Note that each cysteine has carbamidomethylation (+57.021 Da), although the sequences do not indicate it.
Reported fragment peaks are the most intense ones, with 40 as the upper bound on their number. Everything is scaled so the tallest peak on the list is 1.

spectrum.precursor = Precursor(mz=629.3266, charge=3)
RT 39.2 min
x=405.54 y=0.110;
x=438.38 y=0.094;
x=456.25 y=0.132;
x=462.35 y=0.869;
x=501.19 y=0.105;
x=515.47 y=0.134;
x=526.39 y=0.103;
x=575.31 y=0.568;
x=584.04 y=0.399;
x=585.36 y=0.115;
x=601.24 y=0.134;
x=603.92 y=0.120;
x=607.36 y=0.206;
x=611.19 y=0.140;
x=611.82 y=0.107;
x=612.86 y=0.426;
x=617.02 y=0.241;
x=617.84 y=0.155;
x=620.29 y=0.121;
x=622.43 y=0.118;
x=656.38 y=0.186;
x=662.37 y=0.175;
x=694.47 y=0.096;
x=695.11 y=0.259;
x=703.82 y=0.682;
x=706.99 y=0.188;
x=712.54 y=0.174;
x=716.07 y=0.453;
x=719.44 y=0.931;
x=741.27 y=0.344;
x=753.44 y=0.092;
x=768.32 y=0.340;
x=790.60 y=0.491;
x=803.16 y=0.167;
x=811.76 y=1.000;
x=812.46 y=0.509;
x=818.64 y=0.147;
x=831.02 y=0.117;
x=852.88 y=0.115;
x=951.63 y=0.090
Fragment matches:
462.35	y4+
575.31	y5+ +L
662.37	y6+ +S
719.44	y7+ +G
818.64	y8+ +V
716.07	y14++
456.25	b4+
753.44	b7+ +PAE
612.86	b12++
656.38	b13++ +S
741.27	b15++ +LG
607.36	b6-NH3+
603.92	b12-H2O++
703.82	b14-H2O++
Possible sequences:
1. QVEVPAEIDSVGSLGVMR | fairly high, 90%
Modified residues: none | Elemental formula: C80H136N22O28S | Calculated mass: 1884.9615 Da | Precursor error: -1.9 ppm | Bonds covered: 8 of 17 | Observed mass: 1884.958 Da | Order taken from the database: Q1-V4, P5-E7, I8-S10, V16-R18

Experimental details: The study's record names Acetobacterium wieringae and Anaerotignum neopropionicum DSM 3847. Sample conditions: strain: Acetobacterium wieringae strain JM + Anaerotignum neopropionicum DSM 3847; material: cell pellet; treatment: carbon monoxide with 20 mM acetate; medium: basal medium with 1 mM formate, 0.1 g/L yeast extract, 20 mM acetate, CO/N2/CO2 (50:30:20) headspace; time: day 15; extract: SDS lysate, in-gel trypsin digest; fraction: gel slice 2. The proteins were cleaved with trypsin. Instrument: LTQ Orbitrap (fragmentation by CID). MS2 resolution: low (0.5 m/z tolerance).